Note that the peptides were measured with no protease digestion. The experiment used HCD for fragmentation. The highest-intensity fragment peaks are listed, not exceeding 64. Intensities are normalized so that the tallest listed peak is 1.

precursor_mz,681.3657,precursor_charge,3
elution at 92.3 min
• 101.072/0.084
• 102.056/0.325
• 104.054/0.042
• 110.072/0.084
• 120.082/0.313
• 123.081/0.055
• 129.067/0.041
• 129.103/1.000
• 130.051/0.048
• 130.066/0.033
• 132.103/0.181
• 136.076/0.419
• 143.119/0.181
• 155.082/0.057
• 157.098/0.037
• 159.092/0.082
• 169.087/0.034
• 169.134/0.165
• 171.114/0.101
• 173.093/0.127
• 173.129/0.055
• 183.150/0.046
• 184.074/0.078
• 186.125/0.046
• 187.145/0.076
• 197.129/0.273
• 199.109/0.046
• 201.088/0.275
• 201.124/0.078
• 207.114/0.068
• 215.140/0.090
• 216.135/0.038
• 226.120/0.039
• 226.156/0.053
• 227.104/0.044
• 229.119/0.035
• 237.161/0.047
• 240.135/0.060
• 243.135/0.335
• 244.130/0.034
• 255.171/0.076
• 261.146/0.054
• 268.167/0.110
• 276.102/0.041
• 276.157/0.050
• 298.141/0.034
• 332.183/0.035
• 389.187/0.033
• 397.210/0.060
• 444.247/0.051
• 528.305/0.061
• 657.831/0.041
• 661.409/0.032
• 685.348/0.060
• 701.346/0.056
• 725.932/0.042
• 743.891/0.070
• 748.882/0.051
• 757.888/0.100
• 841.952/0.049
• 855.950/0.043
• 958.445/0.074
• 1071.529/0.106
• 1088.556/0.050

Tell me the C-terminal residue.
The residue is leucine or isoleucine (L/I).

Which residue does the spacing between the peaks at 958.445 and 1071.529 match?
The spacing comes out at 113.084. That corresponds to leucine or isoleucine (L/I), residue mass 113.084.

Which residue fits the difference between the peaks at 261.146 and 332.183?
Delta = 71.037; match: alanine (A) (residue mass 71.037).

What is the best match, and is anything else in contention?
  [+42.0106]-MNARGLGSELKDSIPVAEL | very strong, 99%

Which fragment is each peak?
* 102.056 = imm(E)
* 104.054 = imm(M)
* 132.103 = y1
* 243.135 = y2-H2O
* 261.146 = y2
* 332.183 = y3
* 528.305 = y5
* 657.831 = b12²⁺
* 685.348 = b6
* 701.346 = b13²⁺
* 748.882 = b14-H2O²⁺
* 757.888 = b14²⁺
* 855.950 = b16²⁺
* 958.445 = b9
* 1071.529 = b10

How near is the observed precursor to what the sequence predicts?
The expected m/z is 681.3577, making the error +11.7 ppm.